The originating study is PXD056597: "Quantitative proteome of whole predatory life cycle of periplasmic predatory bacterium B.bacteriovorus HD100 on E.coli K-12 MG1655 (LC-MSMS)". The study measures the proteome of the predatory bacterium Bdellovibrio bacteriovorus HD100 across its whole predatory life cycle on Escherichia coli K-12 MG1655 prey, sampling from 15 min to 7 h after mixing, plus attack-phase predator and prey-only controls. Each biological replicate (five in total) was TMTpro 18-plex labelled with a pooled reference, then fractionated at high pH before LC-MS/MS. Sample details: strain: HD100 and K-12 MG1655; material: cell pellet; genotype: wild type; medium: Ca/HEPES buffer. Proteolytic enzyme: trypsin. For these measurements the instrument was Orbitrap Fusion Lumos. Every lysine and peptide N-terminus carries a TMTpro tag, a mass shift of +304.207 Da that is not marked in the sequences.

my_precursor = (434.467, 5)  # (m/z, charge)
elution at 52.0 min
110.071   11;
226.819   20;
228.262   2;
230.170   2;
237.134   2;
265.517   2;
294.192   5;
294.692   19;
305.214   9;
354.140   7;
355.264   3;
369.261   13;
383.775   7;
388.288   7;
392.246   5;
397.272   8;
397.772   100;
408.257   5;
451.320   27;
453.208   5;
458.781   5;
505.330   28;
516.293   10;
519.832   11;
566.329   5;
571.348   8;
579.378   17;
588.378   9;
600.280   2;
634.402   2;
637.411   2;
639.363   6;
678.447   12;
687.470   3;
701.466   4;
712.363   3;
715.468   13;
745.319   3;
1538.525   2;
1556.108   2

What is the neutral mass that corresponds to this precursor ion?
2167.299 Da, which is the difference m/z − 1.00728 multiplied by 5.

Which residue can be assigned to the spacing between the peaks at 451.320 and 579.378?
Observed 128.058, residue mass 128.059, matched to glutamine (Q).

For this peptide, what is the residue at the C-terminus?
Lysine (K)

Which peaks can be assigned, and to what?
451.32 y(1)+ +K
579.38 y(2)+ +Q
678.45 y(3)+ +V
408.26 y(4)++ +H
458.78 y(5)++ +T
516.29 y(6)++ +D
639.36 y(8)++ +FV
369.26 b(1)++ +K
397.77 b(2)++ +G
519.83 b(4)++ +PF
237.13 int. HV
354.14 int. DTH
453.21 int. VDTH
110.07 immonium H
305.21 whole tag

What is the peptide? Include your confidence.
KGPFVDTHVQK
Confidence: firm

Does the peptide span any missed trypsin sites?
Missed cleavage count: 1; located after K1.

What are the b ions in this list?
b1, b2 and b4.

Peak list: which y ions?
y1, y2, y3, y4, y5, y6 and y8.